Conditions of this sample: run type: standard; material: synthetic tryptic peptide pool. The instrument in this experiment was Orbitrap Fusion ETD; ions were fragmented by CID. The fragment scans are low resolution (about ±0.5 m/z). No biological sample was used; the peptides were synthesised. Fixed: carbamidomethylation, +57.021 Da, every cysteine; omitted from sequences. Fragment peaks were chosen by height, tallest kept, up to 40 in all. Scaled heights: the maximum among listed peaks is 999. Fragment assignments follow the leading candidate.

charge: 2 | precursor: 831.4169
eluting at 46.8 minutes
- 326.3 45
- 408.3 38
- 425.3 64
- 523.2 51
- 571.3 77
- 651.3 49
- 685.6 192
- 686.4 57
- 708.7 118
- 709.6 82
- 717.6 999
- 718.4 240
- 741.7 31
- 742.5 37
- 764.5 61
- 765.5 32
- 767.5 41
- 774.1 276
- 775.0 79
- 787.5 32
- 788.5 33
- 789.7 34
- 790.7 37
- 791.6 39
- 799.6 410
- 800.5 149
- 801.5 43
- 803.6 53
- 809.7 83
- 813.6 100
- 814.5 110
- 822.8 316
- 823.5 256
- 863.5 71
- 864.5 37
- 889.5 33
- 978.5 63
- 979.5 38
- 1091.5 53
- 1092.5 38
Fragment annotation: 717.6 -> y(12)++; 822.8 -> prec-H2O++; 774.1 -> y(13)++; 571.3 -> b(5); 863.5 -> y(7); 978.5 -> y(8); 764.5 -> y(6); 1091.5 -> y(9); 523.2 -> y(4); 651.3 -> y(5); 326.3 -> b(3); 979.5 -> y(8) isotope; 1092.5 -> y(9) isotope; 408.3 -> y(3); 864.5 -> y(7) isotope; 765.5 -> y(6) isotope
Peptide candidates:
#1 DIPNMLDVLKDM(ox)NK [0.99]
Formula: C70H120N18O24S2; Monoisotopic mass: 1660.8164 Da; Mass error: +1.7 ppm; Explained intensity: 49%; Cleavages seen: 10 of 13; Order not fixed by the main ion series: N4-M5, M12-K14